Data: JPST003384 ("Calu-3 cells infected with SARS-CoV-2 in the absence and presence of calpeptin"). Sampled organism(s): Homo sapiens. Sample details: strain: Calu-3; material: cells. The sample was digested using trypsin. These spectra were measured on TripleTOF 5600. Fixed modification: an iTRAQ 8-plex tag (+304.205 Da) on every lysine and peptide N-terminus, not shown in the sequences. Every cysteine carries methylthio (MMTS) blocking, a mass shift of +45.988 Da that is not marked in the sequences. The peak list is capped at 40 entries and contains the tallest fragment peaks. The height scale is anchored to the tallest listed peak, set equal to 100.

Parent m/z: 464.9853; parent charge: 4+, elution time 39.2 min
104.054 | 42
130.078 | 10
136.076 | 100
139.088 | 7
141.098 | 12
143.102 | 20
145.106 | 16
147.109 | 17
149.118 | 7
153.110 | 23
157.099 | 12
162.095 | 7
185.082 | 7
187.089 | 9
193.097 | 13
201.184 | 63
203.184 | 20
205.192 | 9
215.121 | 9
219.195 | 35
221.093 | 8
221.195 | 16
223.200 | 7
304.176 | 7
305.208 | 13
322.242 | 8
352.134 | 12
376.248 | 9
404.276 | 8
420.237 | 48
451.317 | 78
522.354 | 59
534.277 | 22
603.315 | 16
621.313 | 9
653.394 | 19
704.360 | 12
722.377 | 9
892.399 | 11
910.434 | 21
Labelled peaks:
ion	m/z
M immonium	104.054
Y immonium	136.076
int. GY-CO	193.097
int. GY	221.093
int. MGY	352.134
b1	420.237
y1	451.317
y2	522.354
b2	534.277
b3	621.313
y3	653.394
Peptide matches: {"DNSTMGYMMAK": 0.99}
Chemical formula: C64[13C]14H129N19[15N]2O24S3 | Precursor error: +1.6 ppm | Explained intensity: 50% | Bond coverage: 6 of 10 | Measured neutral mass: 1855.912 Da